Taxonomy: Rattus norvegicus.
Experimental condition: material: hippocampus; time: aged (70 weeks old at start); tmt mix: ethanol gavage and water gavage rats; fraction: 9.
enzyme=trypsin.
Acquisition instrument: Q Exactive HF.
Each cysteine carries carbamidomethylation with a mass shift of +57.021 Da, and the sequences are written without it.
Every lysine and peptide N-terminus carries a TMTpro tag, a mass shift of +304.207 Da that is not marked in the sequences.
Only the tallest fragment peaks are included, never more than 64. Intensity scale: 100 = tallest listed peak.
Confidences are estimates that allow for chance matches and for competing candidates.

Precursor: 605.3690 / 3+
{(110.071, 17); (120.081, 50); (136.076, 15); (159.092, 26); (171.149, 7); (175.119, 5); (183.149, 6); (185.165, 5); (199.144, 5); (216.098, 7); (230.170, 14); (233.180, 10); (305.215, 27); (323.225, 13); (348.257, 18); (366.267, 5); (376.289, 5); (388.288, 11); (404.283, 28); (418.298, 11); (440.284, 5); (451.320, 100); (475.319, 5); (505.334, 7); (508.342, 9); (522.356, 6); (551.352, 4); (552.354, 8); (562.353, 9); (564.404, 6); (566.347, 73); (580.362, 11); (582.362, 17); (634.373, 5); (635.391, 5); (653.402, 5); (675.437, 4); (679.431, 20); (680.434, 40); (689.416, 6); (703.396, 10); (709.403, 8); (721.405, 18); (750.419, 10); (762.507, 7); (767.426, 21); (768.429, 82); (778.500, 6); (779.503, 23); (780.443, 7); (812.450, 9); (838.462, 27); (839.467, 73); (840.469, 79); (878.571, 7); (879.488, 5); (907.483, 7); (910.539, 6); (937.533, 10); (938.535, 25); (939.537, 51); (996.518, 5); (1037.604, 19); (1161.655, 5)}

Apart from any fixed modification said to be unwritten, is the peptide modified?
No reportable modification.

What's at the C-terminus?
It is lysine (K).

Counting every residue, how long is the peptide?
It contains 11 residues.

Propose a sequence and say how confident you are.
#1 VFTDAVVVLDK: confident, 99%

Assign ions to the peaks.
mz,ion
120.081,immonium F
305.215,intact tag
376.289,a1
404.283,b1
451.320,y1
551.352,b2
566.347,y2
679.431,y3
767.426,b4
778.500,y4
838.462,b5
937.533,b6